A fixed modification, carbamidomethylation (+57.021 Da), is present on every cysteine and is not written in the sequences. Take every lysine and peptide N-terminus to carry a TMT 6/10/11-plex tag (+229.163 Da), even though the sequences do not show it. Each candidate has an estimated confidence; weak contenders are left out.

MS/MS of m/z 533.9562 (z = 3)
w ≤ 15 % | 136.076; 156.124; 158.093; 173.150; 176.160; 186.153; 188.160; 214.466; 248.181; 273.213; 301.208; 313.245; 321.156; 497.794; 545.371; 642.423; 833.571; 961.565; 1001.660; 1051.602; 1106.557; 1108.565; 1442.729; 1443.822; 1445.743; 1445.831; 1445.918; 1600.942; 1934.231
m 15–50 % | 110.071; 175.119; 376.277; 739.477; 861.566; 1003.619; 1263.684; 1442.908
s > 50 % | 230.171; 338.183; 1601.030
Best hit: YKNEGPDYR, 0.90
Elemental formula: C66[13C]8H112N16[15N]2O21; Theoretical neutral mass: 1598.8459 Da; Mass error: +0.6 ppm; Backbone bonds with an ion: 2 of 8; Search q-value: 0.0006; Protein match: Pleckstrin homology domain-containing family A member 5 (PLEKHA5, Q9HAU0); Species: Homo sapiens; Observed mass: 1598.847 Da
Annotation: 175.119 y1, 338.183 y2, 158.093 y1-17, 321.156 y2-17, 136.076 immonium Y, 230.171 tag ion

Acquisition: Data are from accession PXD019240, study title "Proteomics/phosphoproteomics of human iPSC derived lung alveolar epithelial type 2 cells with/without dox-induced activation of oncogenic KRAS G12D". In terms of species, the sample is from Homo sapiens. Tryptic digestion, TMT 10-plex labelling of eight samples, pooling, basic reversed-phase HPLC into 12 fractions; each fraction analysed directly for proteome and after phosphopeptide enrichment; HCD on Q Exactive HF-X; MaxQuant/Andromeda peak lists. Experimental condition: strain: iPSC line with NKX2-1 GFP and SFTPC tdTomato reporters; material: iPSC-derived alveolar epithelial type 2 cells; genotype: doxycycline-inducible KRAS G12D in AAVS1; extract: whole proteome; tmt mix: doxycycline vs vehicle. enzyme=trypsin. Instrument of acquisition: Q Exactive HF-X. The software merged each recognised isotope cluster into one peak at charge 1.